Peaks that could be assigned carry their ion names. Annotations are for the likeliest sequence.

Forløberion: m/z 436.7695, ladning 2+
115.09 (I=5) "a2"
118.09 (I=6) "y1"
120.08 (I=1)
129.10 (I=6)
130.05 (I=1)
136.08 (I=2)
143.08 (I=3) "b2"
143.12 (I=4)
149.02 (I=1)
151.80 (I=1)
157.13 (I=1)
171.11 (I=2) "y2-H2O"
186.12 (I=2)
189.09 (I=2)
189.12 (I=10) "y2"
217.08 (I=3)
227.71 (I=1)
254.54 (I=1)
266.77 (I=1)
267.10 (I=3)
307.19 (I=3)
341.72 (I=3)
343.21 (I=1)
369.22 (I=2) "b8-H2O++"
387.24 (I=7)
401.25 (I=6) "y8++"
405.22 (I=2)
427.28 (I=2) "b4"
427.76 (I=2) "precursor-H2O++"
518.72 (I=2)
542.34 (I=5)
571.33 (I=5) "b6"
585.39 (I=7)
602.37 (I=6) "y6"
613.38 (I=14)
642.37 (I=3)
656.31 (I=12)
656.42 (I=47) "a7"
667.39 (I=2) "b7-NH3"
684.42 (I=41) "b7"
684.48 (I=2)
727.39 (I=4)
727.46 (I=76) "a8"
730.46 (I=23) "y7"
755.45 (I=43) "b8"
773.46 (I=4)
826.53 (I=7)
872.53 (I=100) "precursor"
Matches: {"AAKRSGLAV": 0.99}
Modifications: none | Elemental formula: C37H69N13O11 | Theoretical neutral mass: 871.5240 Da | Share of listed intensity explained: 78% | Bonds covered: 7 of 8 | From protein: Protein Tob2 (TOB2, Q14106) | Residues: 71-79 | Taxon: Homo sapiens | Precursor neutral mass: 871.524 Da

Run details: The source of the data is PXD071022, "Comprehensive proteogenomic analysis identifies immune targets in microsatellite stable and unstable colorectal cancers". Derived from Homo sapiens. The peptides were not produced by a protease digestion step. MS used: Orbitrap Ascend.